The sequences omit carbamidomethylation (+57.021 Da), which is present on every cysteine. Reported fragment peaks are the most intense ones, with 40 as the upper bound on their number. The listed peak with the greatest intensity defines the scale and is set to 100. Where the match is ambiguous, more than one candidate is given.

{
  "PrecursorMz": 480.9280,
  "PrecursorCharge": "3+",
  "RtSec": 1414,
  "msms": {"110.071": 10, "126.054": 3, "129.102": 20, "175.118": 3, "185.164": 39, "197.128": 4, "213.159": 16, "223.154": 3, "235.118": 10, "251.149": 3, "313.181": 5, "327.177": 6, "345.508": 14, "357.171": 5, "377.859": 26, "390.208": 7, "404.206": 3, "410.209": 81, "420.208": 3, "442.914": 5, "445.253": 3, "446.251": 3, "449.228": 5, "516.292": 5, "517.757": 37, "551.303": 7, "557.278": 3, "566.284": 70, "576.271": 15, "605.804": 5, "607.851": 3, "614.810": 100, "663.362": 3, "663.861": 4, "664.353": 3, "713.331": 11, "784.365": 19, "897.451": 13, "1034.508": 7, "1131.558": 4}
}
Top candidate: IVPPHLAHGESGAR
Certainty: high
Modified residues: none
Molecular formula: C63H101N21O18
Theoretical neutral mass: 1439.7633 Da
Bond coverage: 9 of 13
From protein: Peptidyl-prolyl cis-trans isomerase FKBP10 (FKBP10, Q96AY3)
Residues: 455-468
Annotation: 614.810 -> y12 2+ | 410.209 -> y12 3+ | 566.284 -> y11 2+ | 185.164 -> a2 | 517.757 -> y10 2+ | 377.859 -> y11 3+ | 784.365 -> y8 | 213.159 -> b2 | 576.271 -> y6 | 897.451 -> y9 | 713.331 -> y7 | 110.071 -> imm H | 235.118 -> PH internal | 390.208 -> y4 | 1034.508 -> y10 | 357.171 -> y7 2+ | 605.804 -> y12-H2O 2+ | 516.292 -> PPHLA internal | 449.228 -> y9 2+ | 197.128 -> VP internal | 1131.558 -> y11 | 175.118 -> y1 | 251.149 -> HL internal | 223.154 -> HL-CO internal | 445.253 -> PPHL internal | 557.278 -> y11-H2O 2+

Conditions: The specimen is from Homo sapiens. The spectra were recorded with HCD fragmentation.